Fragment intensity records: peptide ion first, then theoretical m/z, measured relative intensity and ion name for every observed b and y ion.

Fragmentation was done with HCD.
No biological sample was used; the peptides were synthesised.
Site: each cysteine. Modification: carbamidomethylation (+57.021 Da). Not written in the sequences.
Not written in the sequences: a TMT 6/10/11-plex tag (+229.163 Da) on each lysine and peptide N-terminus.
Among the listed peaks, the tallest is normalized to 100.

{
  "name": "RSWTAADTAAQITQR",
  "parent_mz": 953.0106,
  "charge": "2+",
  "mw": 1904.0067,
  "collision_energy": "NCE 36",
  "peak_mz": [175.119, 303.178, 386.271, 404.225, 473.303, 509.269, 517.309, 559.793, 595.312, 630.830, 659.383, 694.860, 751.402, 787.442, 801.925, 865.955, 888.490, 902.505, 1003.517, 1017.531, 1074.554, 1145.591, 1246.639, 1260.653, 1388.712, 1432.718, 1519.750],
  "relInt": [56, 10, 36, 9, 5, 15, 4, 9, 15, 18, 4, 54, 13, 10, 5, 9, 100, 7, 9, 72, 6, 10, 8, 8, 7, 6, 14],
  "assignment": ["y1", "y2", "b1", "y3", "b2", "b7²⁺", "y4", "b8²⁺", "b9²⁺", "b10²⁺", "b3", "b11²⁺", "b12²⁺", "y7", "b13²⁺", "b14²⁺", "y8", "b6", "y9", "b7", "y10", "y11", "y12", "b10", "b11", "y13", "y14"]
}

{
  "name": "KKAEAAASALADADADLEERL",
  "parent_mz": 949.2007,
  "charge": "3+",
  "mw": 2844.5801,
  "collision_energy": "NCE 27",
  "peak_mz": [132.102, 288.203, 417.246, 472.847, 508.365, 546.288, 572.886, 587.428, 608.405, 643.924, 659.372, 679.442, 722.958, 758.477, 815.019, 845.436, 850.537, 908.051, 960.463, 1001.083, 1031.500, 1036.601, 1094.115, 1146.527, 1150.657, 1215.178, 1217.564, 1279.699, 1330.649, 1401.686, 1488.718],
  "relInt": [2, 16, 33, 5, 9, 7, 35, 7, 16, 30, 55, 50, 37, 69, 71, 52, 53, 100, 15, 69, 44, 5, 40, 16, 6, 16, 29, 7, 13, 6, 7],
  "assignment": ["y1", "y2", "y3", "b2²⁺", "b3²⁺", "y4", "b4²⁺", "b1", "b5²⁺", "b6²⁺", "y5", "b7²⁺", "b8²⁺", "b9²⁺", "b10²⁺", "y7", "b11²⁺", "b12²⁺", "y8", "b14²⁺", "y9", "b15²⁺", "b16²⁺", "y10", "b17²⁺", "b18²⁺", "y11", "b19²⁺", "y12", "y13", "y14"]
}

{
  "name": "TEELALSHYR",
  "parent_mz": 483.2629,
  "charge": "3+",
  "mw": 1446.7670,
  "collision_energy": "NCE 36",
  "peak_mz": [175.119, 238.124, 281.640, 331.218, 338.182, 373.701, 460.260, 475.241, 562.273, 589.303, 675.357, 702.387, 746.394, 773.424, 859.478, 886.508, 973.540],
  "relInt": [11, 8, 8, 4, 19, 1, 27, 16, 62, 100, 37, 55, 28, 38, 3, 3, 1],
  "assignment": ["y1", "y3²⁺", "y4²⁺", "b1", "y2", "y6²⁺", "b2", "y3", "y4", "b3", "y5", "b4", "y6", "b5", "y7", "b6", "b7"]
}

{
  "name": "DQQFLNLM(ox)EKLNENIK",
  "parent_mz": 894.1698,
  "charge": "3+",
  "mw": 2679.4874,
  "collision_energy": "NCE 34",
  "peak_mz": [345.197, 376.276, 473.256, 489.360, 601.314, 603.403, 658.919, 723.440, 732.445, 748.383, 846.488, 853.500, 861.467, 910.521, 918.010, 959.572, 975.510, 1088.594],
  "relInt": [91, 100, 36, 27, 45, 45, 55, 27, 27, 45, 55, 9, 73, 9, 9, 27, 27, 18],
  "assignment": ["b1", "y1", "b2", "y2", "b3", "y3", "y7²⁺", "y8²⁺", "y4", "b4", "y5", "y10²⁺", "b5", "y11²⁺", "b11²⁺", "y6", "b6", "b7"]
}

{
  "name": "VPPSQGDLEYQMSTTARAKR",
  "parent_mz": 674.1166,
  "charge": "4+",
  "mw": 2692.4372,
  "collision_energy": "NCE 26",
  "peak_mz": [175.119, 329.239, 426.291, 460.264, 514.619, 516.827, 557.633, 560.343, 595.328, 610.376, 625.864, 633.670, 652.677, 689.893, 695.363, 738.435, 756.725, 771.425, 789.076, 795.456, 835.946, 840.449, 892.488, 910.483, 950.001, 978.512, 1023.567, 1086.057, 1152.610],
  "relInt": [9, 100, 9, 3, 28, 3, 12, 22, 44, 22, 34, 6, 19, 53, 12, 9, 6, 56, 69, 6, 34, 6, 16, 25, 9, 22, 3, 3, 6],
  "assignment": ["y1", "b1", "b2", "y10³⁺", "y11³⁺", "y7²⁺", "y12³⁺", "y8²⁺", "y13³⁺", "b4", "y9²⁺", "y14³⁺", "y15³⁺", "y10²⁺", "y16³⁺", "b5", "y18³⁺", "y11²⁺", "y19³⁺", "b6", "y12²⁺", "b19³⁺", "y13²⁺", "b7", "y14²⁺", "y15²⁺", "b8", "y17²⁺", "b9"]
}

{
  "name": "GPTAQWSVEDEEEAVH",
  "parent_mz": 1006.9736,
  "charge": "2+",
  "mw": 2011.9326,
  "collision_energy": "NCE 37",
  "peak_mz": [156.077, 255.145, 287.192, 326.182, 455.225, 485.292, 556.329, 584.267, 684.388, 870.467, 957.499, 1056.568, 1185.610, 1300.637, 1429.680, 1558.722, 1687.765, 1758.802],
  "relInt": [100, 19, 8, 7, 3, 8, 21, 2, 47, 23, 22, 15, 9, 13, 5, 3, 3, 2],
  "assignment": ["y1", "y2", "b1", "y3", "y4", "b3", "b4", "y5", "b5", "b6", "b7", "b8", "b9", "b10", "b11", "b12", "b13", "b14"]
}